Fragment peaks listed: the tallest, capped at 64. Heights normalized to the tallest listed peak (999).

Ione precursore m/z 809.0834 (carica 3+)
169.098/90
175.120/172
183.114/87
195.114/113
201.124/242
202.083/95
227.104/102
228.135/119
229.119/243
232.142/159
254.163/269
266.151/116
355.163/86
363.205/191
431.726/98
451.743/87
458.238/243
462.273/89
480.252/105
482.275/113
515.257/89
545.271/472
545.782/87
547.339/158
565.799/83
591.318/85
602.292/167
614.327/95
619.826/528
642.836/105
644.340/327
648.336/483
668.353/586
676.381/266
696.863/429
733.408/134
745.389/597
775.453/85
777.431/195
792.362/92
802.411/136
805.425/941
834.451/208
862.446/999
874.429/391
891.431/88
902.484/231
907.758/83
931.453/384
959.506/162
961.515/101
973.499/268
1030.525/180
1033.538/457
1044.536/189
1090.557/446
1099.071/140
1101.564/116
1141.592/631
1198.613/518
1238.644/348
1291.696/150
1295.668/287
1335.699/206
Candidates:
- LDPRPPVE[+57.0215]EPPPAVETVSPEGR, 85%
Mass error: -0.1 ppm
Backbone bonds with an ion: 17 of 21
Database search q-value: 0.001
Ions assigned: {"internal PA": 169.098, "y1": 175.120, "internal PP": 195.114, "a2": 201.124, "internal EP": 227.104, "b2": 229.119, "y2": 232.142, "internal PR": 254.163, "internal PPA": 266.151, "internal PPPA": 363.205, "y4": 458.238, "internal PPPAV": 462.273, "b4": 482.275, "y5": 545.271, "b9^2": 545.782, "internal PRPPV": 547.339, "internal PPPAVE": 591.318, "y12^2": 619.826, "b11^2": 642.836, "y6": 644.340, "y13^2": 668.353, "b6": 676.381, "y7": 745.389, "b7": 775.453, "y8": 874.429, "b8": 961.515, "y9": 973.499, "y10": 1044.536, "b9": 1090.557, "y20^2": 1099.071, "y11": 1141.592, "y12": 1238.644, "y13": 1335.699}

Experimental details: The proteins had been digested by trypsin. Spectra from Orbitrap Fusion, fragmentation method HCD.